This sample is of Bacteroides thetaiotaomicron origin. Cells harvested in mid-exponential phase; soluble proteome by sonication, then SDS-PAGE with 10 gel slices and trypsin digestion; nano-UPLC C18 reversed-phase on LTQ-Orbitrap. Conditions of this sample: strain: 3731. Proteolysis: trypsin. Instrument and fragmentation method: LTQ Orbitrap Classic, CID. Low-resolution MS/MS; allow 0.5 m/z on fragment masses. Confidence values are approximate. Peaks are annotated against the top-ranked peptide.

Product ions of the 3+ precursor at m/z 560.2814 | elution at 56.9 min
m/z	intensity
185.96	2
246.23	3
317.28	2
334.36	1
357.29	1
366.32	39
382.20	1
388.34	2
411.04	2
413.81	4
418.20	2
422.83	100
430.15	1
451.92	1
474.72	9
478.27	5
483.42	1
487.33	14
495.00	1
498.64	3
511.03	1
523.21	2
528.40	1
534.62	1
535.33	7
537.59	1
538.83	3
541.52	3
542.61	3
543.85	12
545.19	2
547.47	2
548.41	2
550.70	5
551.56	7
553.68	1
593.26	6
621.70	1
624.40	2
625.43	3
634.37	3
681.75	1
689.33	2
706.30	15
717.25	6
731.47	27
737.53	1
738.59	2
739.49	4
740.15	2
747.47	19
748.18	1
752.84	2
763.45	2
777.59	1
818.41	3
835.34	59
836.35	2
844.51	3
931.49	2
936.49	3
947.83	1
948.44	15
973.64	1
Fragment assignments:
246.23: y2
317.28: y3
366.32: y7^2+
388.34: y4
418.20: b7^2+
422.83: y8^2+
474.72: b8^2+
478.27: y9-H2O^2+
487.33: y9^2+
523.21: b9^2+
535.33: y5
543.85: y10^2+
593.26: b5
625.43: y11^2+
634.37: y6
706.30: b6
731.47: y7
747.47: y13^2+
818.41: b7-NH3
835.34: b7
836.35: b7 iso1
844.51: y8
948.44: b8
Candidate sequences:
1. ANPM(ox)YLELPVM(ox)AAAR [99%]
Modifications: oxidation on M4 and oxidation on M11
Elemental formula: C73H119N19O22S2
Monoisotopic mass: 1677.8218 Da
Explained intensity: 80%
Measured neutral mass: 1677.822 Da
Stretches of unproven order: A1-N2, P3-M4, A14-R15